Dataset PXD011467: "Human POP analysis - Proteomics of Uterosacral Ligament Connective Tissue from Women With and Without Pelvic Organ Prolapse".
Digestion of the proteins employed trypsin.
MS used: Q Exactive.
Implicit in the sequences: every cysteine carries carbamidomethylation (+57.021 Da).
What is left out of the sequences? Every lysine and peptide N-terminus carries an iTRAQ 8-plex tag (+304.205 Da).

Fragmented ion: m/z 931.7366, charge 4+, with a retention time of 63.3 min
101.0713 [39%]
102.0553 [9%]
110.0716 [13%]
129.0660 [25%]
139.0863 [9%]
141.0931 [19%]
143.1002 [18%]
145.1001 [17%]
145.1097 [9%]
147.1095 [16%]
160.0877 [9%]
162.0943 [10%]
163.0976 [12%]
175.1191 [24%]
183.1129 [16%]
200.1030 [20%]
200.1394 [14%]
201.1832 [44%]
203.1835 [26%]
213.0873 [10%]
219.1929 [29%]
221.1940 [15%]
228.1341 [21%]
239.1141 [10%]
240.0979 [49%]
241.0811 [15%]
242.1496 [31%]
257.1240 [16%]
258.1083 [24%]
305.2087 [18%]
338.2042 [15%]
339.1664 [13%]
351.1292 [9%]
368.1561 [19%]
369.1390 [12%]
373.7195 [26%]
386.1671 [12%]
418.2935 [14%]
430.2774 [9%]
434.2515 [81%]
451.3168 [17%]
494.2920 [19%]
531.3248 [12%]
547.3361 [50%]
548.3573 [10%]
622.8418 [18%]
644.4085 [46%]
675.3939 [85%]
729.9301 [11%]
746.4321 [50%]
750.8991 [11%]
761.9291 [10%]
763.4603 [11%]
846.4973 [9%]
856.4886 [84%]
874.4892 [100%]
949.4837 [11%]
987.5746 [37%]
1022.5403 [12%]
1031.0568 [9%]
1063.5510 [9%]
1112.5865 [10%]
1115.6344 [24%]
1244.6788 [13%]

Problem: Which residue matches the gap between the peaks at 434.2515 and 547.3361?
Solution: Delta = 113.0846; match: leucine or isoleucine (L/I) (residue mass 113.0841).

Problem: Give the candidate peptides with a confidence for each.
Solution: ELQAQLQEQQVQVEMDM[Oxidation]SKPDLTAALR [strong] or ELQAQLQEQQVQVEM[Oxidation]DMSKPDLTAALR [very weak]

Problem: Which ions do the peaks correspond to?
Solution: 101.0713 (imm(Q)), 102.0553 (imm(E)), 175.1191 (y1), 200.1030 (internal QA), 200.1394 (internal QV-CO), 213.0873 (internal PD), 228.1341 (internal QV), 240.0979 (internal QE-H2O), 242.1496 (internal LQ), 257.1240 (internal QQ), 258.1083 (internal QE), 368.1561 (internal QEQ-H2O), 386.1671 (internal QEQ), 430.2774 (y4), 434.2515 (b1), 531.3248 (y5), 547.3361 (b2), 644.4085 (y6), 675.3939 (b3), 729.9301 (y11-CH4SO²⁺), 746.4321 (b4), 761.9291 (y11²⁺), 846.4973 (a5), 856.4886 (y8), 874.4892 (b5), 949.4837 (y14²⁺), 987.5746 (b6), 1112.5865 (y17²⁺), 1115.6344 (b7), 1244.6788 (b8)

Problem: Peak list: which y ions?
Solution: y1, y4, y5, y6, y8, y11, y14 and y17.

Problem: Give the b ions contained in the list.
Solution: b1, b2, b3, b4, b5, b6, b7 and b8.